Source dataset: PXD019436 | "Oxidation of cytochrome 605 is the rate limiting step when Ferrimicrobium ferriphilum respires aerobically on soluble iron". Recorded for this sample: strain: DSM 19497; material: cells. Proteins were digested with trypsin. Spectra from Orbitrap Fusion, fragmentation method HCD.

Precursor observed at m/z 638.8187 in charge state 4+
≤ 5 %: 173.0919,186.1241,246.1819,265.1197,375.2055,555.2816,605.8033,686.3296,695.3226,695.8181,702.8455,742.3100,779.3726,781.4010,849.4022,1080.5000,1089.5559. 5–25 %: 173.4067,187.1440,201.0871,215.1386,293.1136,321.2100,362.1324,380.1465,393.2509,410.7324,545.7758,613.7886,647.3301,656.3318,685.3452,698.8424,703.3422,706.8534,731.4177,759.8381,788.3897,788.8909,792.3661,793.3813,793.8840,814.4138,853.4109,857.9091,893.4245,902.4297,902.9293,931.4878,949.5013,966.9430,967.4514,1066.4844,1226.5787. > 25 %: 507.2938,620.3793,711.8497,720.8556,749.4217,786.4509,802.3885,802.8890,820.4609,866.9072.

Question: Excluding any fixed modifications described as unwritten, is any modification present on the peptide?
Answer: Yes, list deamidation on Q18.

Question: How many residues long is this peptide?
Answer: Length: 23 residues.

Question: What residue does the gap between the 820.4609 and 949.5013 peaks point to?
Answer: Observed difference: 129.0404. Matching residue: glutamate (E). Residue mass: 129.0426.

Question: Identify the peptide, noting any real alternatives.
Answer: TLGKDAIDGHTTTEYEAQ(deam)INFVK
Match confidence: secure
Alternative assignments: n/a

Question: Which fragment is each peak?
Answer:
246.1819: y2
393.2509: y3
507.2938: y4
620.3793: y5
749.4217: y6
820.4609: y7
410.7324: y7(2+)
949.5013: y8
215.1386: b2
555.2816: b11(2+)
605.8033: b12(2+)
656.3318: b13(2+)
720.8556: b14(2+)
802.3885: b15(2+)
866.9072: b16(2+)
902.4297: b17(2+)
966.9430: b18(2+)
1080.5000: b20(2+)
931.4878: y8-H2O
647.3301: b13-H2O(2+)
711.8497: b14-H2O(2+)
793.3813: b15-H2O(2+)
793.8840: b15-NH3(2+)
857.9091: b16-H2O(2+)
893.4245: b17-H2O(2+)
187.1440: a2
173.0919: EA-CO internal
186.1241: GK internal
201.0871: EA internal
265.1197: EY-CO internal
293.1136: EY internal
375.2055: INF internal
802.8890: b15(2+) iso1
902.9293: b17(2+) iso1
967.4514: b18(2+) iso1

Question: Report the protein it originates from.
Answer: Lipoprotein LprG (FEAC_11590, A0A0D8FUR9), residues 178 to 200.

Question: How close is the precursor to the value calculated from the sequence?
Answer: The theoretical value, m/z 638.8183, yields a relative error of +0.6 ppm.